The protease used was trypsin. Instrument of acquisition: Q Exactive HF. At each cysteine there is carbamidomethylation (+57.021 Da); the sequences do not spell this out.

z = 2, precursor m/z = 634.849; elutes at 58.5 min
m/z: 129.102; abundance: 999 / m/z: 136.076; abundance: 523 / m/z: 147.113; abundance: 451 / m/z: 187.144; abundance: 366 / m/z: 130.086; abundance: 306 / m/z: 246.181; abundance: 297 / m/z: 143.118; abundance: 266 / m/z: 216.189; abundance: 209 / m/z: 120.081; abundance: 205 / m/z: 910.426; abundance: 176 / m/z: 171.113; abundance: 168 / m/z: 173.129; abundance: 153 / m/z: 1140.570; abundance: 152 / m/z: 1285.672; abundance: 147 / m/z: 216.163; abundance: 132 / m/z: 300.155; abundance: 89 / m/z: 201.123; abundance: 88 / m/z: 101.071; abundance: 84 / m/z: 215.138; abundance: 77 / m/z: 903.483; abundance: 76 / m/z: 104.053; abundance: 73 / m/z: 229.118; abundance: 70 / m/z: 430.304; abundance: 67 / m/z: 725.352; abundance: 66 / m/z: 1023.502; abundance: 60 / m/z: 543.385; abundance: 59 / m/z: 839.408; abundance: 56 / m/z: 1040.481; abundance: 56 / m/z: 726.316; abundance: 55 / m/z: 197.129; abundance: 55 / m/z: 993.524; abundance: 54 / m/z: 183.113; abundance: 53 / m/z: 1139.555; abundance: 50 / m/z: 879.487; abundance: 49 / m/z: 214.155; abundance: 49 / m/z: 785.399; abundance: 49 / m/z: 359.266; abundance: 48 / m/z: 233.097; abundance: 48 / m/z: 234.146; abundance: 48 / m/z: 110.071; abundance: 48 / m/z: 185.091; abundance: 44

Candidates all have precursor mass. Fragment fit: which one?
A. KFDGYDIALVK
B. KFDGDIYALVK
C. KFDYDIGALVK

Candidate A.

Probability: 99%
Peak labels: 147.113: y1 | 246.181: y2 | 359.266: y3 | 430.304: y4 | 543.385: y5 | 993.524: y9 | 726.316: b6 | 839.408: b7 | 910.426: b8 | 1023.502: b9 | 129.102: y1-H2O | 130.086: y1-NH3 | 300.155: int. DIA | 120.081: imm F | 136.076: imm Y